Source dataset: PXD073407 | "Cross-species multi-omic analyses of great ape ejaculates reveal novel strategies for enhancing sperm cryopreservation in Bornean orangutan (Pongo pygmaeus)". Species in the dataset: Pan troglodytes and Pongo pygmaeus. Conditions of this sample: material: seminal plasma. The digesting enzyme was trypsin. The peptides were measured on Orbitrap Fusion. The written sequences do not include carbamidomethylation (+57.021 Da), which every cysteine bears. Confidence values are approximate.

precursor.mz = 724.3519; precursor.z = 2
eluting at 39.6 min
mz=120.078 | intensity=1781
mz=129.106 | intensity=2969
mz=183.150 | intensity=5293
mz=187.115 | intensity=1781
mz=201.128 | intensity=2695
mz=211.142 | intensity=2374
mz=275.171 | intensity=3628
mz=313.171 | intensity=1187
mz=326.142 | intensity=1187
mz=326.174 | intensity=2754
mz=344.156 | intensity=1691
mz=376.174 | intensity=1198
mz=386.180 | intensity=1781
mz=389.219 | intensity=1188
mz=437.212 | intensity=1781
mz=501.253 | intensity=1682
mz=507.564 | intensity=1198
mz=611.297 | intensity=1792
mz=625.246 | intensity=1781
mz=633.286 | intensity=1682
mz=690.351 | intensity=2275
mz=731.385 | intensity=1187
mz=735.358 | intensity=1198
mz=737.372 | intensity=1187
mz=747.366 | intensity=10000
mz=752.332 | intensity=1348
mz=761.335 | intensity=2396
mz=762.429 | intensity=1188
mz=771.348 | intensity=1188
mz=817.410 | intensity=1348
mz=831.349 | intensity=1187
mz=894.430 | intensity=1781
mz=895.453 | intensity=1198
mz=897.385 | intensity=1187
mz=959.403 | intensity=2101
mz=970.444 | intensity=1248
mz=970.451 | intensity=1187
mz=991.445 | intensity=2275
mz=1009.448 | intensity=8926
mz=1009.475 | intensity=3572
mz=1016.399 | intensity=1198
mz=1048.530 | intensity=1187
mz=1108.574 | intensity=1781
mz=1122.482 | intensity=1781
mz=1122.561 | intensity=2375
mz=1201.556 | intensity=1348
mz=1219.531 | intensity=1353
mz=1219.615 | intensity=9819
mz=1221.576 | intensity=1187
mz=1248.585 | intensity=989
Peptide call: VEPLDFGGTQEQK
Probability correct: 0.99
Modified residues: none | Chemical formula: C63H98N16O23 | Intensity explained: 43% | Cleavages seen: 7 of 12 | Precursor neutral mass: 1446.689 Da
Explained peaks:
201.128	a(2)
275.171	y(2)
326.174	b(3)
344.156	internal GGTQ
690.351	y(6)
747.366	y(7)
894.430	y(8)
991.445	y(9)-H2O
1009.448	y(9)
1122.561	y(10)
1219.615	y(11)